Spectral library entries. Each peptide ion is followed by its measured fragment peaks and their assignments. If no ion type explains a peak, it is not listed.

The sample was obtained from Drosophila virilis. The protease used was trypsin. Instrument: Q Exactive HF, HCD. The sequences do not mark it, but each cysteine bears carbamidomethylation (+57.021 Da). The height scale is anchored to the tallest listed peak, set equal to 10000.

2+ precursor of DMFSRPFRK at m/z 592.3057
[84.081,701] <imm. K-NH3>
[120.081,2413] <imm. F>
[129.102,635] <y1-H2O>
[147.113,598] <y1>
[219.080,4041] <a2>
[247.076,2832] <b2>
[460.759,1616] <y7-NH3²⁺>
[519.253,3370] <b8²⁺>
[526.283,1802] <y8-NH3²⁺>
[534.793,10000] <y8²⁺>
[547.339,2226] <y4>
[583.301,2549] <p-H2O²⁺>
[583.794,6862] <p-NH3²⁺>
[637.277,1459] <b5>
[773.441,1438] <y6-NH3>
[920.510,2117] <y7-NH3>
How sure: very likely, 95%

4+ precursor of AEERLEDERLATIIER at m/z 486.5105
[158.093,330] <y1-NH3>
[173.092,3511] <a2>
[175.119,2817] <y1>
[201.086,491] <b2>
[304.161,1920] <y2>
[417.243,3748] <y3>
[530.331,1317] <y4>
[538.640,422] <y13³⁺>
[541.821,571] <y9-H2O²⁺>
[550.825,10000] <y9²⁺>
[581.654,6172] <y14³⁺>
[608.337,1364] <y10²⁺>
[624.666,4939] <y15³⁺>
[631.381,450] <y5>
[656.835,455] <b11²⁺>
[672.868,486] <y11²⁺>
[698.340,1299] <b12-H2O²⁺>
[702.416,648] <y6>
[707.354,1995] <b12²⁺>
[729.401,498] <y12²⁺>
[815.502,546] <y7>
[843.380,507] <b7>
How sure: near certain, 99%